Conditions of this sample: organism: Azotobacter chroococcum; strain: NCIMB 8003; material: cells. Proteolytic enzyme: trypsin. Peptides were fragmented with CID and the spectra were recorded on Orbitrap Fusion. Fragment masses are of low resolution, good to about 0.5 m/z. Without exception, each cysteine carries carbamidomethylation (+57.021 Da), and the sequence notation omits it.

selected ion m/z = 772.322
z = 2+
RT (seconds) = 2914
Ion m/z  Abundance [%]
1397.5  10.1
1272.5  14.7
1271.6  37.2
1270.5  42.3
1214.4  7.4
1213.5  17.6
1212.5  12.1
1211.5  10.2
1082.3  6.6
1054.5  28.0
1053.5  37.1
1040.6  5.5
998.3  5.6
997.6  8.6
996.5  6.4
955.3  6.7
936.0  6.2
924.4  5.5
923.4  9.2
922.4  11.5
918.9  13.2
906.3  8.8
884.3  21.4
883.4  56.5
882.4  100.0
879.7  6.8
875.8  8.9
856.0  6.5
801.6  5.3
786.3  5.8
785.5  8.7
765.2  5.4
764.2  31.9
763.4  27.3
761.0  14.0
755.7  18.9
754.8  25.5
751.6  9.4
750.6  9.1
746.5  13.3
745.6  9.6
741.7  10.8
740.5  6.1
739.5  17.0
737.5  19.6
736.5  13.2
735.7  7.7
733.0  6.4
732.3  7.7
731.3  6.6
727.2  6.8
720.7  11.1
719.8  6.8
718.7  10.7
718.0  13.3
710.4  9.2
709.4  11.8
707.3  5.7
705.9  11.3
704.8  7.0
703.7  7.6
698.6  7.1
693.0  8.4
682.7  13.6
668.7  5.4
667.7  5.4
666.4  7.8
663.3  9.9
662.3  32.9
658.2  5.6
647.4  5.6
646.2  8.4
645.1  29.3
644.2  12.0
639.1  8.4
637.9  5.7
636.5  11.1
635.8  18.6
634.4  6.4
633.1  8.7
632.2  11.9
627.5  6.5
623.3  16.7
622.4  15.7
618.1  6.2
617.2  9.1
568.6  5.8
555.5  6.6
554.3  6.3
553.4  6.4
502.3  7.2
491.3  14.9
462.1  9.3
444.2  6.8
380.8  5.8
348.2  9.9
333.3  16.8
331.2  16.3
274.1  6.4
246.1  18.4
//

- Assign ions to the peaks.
  333.3	y2
622.4	y4
785.5	y5
882.4	y6
996.5	y7
1053.5	y8
1213.5	y9
1270.5	y10
635.8	y10++
274.1	b2
331.2	b3
491.3	b4
662.3	b6
922.4	b8
1082.3	b9
1211.5	b10
1397.5	b11
444.2	y3-H2O
644.2	b6-H2O
246.1	a2
634.4	a6
763.4	parent-H2O++
764.2	parent-NH3++
663.3	b6 isotope
883.4	y6 isotope
1054.5	y8 isotope
1214.4	y9 isotope
1271.6	y10 isotope

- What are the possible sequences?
  1. CLGCGNPYCEWK (prob. 0.99)

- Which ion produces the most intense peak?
  The ion observed at m/z 882.4 is y6. It represents the last 6 residues (PYCEWK), charge 1+.

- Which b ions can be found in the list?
  b2, b3, b4, b6, b8, b9, b10 and b11.

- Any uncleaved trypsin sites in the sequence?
  No missed sites.

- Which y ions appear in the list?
  y2, y4, y5, y6, y7, y8, y9 and y10.